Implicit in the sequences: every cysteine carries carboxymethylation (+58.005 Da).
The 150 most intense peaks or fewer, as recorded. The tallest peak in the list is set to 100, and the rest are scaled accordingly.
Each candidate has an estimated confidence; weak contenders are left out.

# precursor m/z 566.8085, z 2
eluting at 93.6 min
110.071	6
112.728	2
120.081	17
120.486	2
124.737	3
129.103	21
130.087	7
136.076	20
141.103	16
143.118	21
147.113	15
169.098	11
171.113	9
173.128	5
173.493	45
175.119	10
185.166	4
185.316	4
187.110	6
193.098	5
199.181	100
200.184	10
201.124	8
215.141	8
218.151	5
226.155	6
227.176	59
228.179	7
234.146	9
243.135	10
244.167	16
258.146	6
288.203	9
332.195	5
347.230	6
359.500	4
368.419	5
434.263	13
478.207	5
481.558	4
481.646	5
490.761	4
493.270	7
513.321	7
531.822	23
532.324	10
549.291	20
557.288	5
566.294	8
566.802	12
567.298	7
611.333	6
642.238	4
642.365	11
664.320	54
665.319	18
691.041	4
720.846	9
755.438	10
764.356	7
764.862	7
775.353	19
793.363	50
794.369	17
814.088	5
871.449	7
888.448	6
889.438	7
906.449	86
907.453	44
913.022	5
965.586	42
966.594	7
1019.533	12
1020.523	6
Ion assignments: 147.113 = y1 +K, 234.146 = y2 +S, 347.230 = y3 +L, 434.263 = y4 +S, 549.291 = y5 +D, 664.320 = y6 +N[+0.9840], 793.363 = y7 +E, 906.449 = y8 +L, 1019.533 = y9 +L, 227.176 = b2 +LL, 129.103 = y1-H2O, 130.087 = y1-NH3, 775.353 = y7-H2O, 199.181 = a2, 173.128 = internal-SL-CO, 201.124 = internal-SL, 215.141 = internal-LE-CO, 243.135 = internal-LE, 200.184 = a2 iso1, 228.179 = b2 iso1, 665.319 = y6 iso1, 794.369 = y7 iso1, 907.453 = y8 iso1
ID: LLLEN[+0.9840]DSLSK
Confidence: 99%
Other possibilities: none
Molecular formula: C49H85N11O19
Calculated mass: 1131.6023 Da
Error: +0.1 ppm
Bonds covered: 9 of 9
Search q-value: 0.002
Precursor neutral mass: 1131.602 Da
Order taken from the database: none

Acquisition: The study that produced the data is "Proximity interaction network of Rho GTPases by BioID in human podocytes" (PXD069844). Derived from Homo sapiens. Conditions of this sample: material: immortalized podocytes, streptavidin pulldown; treatment: BioID bait Rac1; genotype: wild type. Digestion of the proteins employed trypsin. Run on Orbitrap Fusion.